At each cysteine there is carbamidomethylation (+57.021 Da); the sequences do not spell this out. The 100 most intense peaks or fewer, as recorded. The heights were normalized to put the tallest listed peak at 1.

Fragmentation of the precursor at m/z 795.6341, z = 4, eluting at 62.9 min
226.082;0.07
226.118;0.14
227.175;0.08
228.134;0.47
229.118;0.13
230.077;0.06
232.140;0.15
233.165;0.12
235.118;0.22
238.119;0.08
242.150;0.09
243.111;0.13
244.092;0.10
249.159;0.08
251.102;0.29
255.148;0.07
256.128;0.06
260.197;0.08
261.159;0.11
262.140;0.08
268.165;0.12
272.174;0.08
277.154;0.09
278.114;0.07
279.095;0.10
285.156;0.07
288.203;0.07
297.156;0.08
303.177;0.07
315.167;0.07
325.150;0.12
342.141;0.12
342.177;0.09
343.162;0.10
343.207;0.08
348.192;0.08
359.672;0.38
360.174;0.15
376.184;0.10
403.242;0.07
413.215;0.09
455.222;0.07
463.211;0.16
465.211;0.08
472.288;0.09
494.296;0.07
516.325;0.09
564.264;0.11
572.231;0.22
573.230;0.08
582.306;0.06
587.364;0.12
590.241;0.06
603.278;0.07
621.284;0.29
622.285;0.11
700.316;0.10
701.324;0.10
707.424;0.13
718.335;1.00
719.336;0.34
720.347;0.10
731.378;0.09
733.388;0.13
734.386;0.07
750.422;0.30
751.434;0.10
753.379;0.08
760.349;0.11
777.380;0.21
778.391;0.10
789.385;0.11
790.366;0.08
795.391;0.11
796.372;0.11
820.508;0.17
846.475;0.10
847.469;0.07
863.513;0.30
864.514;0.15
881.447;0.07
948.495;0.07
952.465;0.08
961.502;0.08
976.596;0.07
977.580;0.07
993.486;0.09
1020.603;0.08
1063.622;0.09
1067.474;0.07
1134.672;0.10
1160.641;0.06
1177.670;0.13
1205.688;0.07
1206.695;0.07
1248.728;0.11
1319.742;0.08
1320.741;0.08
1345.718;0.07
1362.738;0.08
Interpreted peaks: internal APG at 226.12, internal PGT-H2O at 238.12, internal PGT at 256.13, y2 at 262.14, internal IND at 343.16, internal AYL at 348.19, y7++ at 359.67, y7++ isotope at 360.17, y3 at 376.18, y4 at 463.21, y5 at 564.26, internal PGTSND at 572.23, internal PGTSND isotope at 573.23, y6-H2O at 603.28, y6 at 621.28, y6 isotope at 622.29, y7-H2O at 700.32, y7 at 718.34, y7 isotope at 719.34, y8 at 789.39, y10 at 1067.47
Leading candidate: SSQNNEAYLFINDKYVLLDYAPGTSNDK, 90%
Molecular formula: C141H211N35O49
Monoisotopic mass: 3178.5095 Da
Mass error: -0.7 ppm
Bond coverage: 8 of 27
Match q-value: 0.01

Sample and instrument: The protease here was trypsin. Method used for fragmentation: HCD.